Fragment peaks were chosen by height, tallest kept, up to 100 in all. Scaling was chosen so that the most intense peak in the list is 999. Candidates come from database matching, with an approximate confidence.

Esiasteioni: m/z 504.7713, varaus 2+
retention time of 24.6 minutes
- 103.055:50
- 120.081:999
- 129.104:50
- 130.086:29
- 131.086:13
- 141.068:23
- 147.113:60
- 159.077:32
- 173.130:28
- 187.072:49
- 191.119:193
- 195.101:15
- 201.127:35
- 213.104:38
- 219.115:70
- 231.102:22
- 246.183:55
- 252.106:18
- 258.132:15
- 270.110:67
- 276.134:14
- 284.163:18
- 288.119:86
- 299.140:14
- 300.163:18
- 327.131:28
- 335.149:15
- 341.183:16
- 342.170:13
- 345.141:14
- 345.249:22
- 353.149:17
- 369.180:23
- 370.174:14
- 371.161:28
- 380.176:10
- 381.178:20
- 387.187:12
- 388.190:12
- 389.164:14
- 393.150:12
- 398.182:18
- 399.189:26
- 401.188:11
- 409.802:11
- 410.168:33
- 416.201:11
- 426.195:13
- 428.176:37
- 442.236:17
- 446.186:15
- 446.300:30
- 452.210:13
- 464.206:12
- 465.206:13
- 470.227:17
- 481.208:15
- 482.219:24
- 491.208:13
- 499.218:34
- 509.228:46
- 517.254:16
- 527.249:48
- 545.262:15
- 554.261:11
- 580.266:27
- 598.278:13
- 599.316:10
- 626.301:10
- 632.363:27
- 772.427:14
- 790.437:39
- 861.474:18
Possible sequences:
1) FAGTGETVVK (99%)
Modifications: none; Elemental formula: C45H73N11O15; Precursor mass error: -0.7 ppm; Matched intensity: 67%; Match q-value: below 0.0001; Protein match: 3-oxoacyl-(Acyl-carrier-protein) synthase (Cgl0836, Q8NS46); Location: 1978-1987; Order not fixed by the main ion series: G5-E6
Ions assigned:
imm(F) 120.081
y1-H2O 129.104
y1-NH3 130.086
internal GT-H2O 141.068
y1 147.113
internal GT 159.077
internal TV-CO 173.130
internal GE 187.072
a2 191.119
internal TV 201.127
b2 219.115
y2 246.183
internal TGE-H2O 270.110
b3 276.134
internal TGE 288.119
internal GTGE 345.141
y3 345.249
internal GETV 387.187
b5-H2O 416.201
y4 446.300
y6 632.363
y8-H2O 772.427
y8 790.437
y9 861.474

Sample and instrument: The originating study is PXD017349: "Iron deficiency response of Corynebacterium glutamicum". The sample was sourced from Corynebacterium glutamicum ATCC 13032. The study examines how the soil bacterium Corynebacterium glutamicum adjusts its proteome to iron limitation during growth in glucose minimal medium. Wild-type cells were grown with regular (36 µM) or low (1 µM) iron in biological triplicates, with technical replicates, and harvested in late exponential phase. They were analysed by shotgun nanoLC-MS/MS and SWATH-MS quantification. Sample details: strain: ATCC 13032; genotype: wild type; material: cells; medium: glucose minimal medium; time: late exponential phase; treatment: regular iron; dose: 36 µM iron. The sample was digested using trypsin. The experiment used TripleTOF 6600 as its mass spectrometer.